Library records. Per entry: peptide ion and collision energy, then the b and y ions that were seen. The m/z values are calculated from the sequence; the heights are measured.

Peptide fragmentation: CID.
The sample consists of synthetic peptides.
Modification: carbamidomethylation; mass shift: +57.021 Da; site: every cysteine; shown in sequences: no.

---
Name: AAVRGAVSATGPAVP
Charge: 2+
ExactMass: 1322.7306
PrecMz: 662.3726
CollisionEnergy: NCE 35
mz_values: [215.139, 242.150, 286.176, 313.193, 383.229, 398.251, 440.250, 442.751, 455.272, 471.262, 519.788, 526.310, 541.298, 555.307, 591.336, 604.841, 612.335, 625.378, 699.367, 712.410, 783.447, 798.436, 884.495, 926.494, 941.516, 1038.569, 1082.595, 1109.606, 1208.675]
intensity_values: [1, 1, 1, 1, 1, 1, 1, 1, 1, 1, 1, 1, 1, 8, 7, 100, 1, 2, 1, 1, 1, 1, 1, 1, 1, 1, 1, 1, 2]
ion: ["y2", "b3", "y3", "b7++", "y4", "b4", "y5", "b10++", "b5", "b11++", "b12++", "b6", "y6", "b13++", "y13++", "b14++", "y7", "b7", "y8", "b8", "b9", "y9", "b10", "y11", "b11", "b12", "y12", "b13", "b14"]

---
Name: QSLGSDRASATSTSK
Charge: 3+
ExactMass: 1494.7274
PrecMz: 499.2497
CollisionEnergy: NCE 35
mz_values: [147.113, 216.098, 234.145, 262.140, 297.658, 329.182, 335.193, 341.174, 372.685, 376.693, 386.203, 408.204, 422.225, 451.720, 454.743, 512.257, 523.272, 537.762, 555.773, 581.278, 584.284, 588.262, 594.309, 631.802, 640.826, 675.318, 681.341, 684.342, 752.378, 1074.517]
intensity_values: [1, 4, 1, 1, 2, 3, 3, 6, 3, 2, 1, 1, 20, 2, 13, 29, 19, 1, 31, 1, 100, 1, 16, 2, 41, 1, 16, 11, 4, 1]
ion: ["y1", "b2", "y2", "y5++", "y6++", "b3", "y3", "y7++", "b7++", "y8++", "b4", "b8++", "y4", "b9++", "y9++", "y10++", "y5", "b11++", "y11++", "b12++", "y12++", "b6", "y6", "b13++", "y13++", "b14++", "y7", "y14++", "y8", "b11"]

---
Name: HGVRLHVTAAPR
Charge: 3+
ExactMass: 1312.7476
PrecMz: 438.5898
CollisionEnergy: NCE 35
mz_values: [172.108, 175.119, 195.088, 207.627, 225.632, 258.150, 272.172, 282.174, 294.156, 307.685, 343.209, 350.704, 376.214, 400.238, 414.246, 432.756, 450.762, 486.280, 510.807, 515.294, 521.799, 560.341, 563.341, 570.325, 588.852, 614.362, 700.400, 751.421, 799.469, 864.505, 900.516, 971.553, 1020.606, 1042.590]
intensity_values: [1, 2, 4, 1, 2, 1, 2, 1, 1, 1, 4, 25, 2, 26, 15, 25, 4, 6, 5, 44, 10, 20, 3, 2, 100, 12, 9, 1, 1, 1, 1, 1, 1, 1]
ion: ["y3++", "y1", "b2", "y4++", "b4++", "y5++", "y2", "b5++", "b3", "y6++", "y3", "b6++", "y7++", "b7++", "y4", "y8++", "b8++", "b9++", "y9++", "y5", "b10++", "y10++", "b5", "b11++", "y11++", "y6", "b6", "y7", "b7", "y8", "b8", "b9", "y9", "b10"]

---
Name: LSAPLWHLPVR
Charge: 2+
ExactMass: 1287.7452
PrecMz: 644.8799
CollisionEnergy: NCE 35
mz_values: [201.123, 272.160, 274.187, 311.195, 369.213, 371.240, 403.221, 404.235, 482.297, 484.324, 508.290, 509.303, 544.822, 588.338, 621.383, 668.377, 805.436, 807.462, 918.520, 920.547, 1015.572, 1017.599, 1088.636, 1114.641, 1175.668]
intensity_values: [7, 5, 3, 5, 6, 28, 5, 10, 5, 29, 5, 100, 35, 29, 58, 5, 9, 16, 16, 3, 4, 15, 4, 6, 2]
ion: ["b2", "b3", "y2", "y5++", "b4", "y3", "b7++", "y6++", "b5", "y4", "b9++", "y8++", "y9++", "y10++", "y5", "b6", "b7", "y6", "b8", "y7", "b9", "y8", "y9", "b10", "y10"]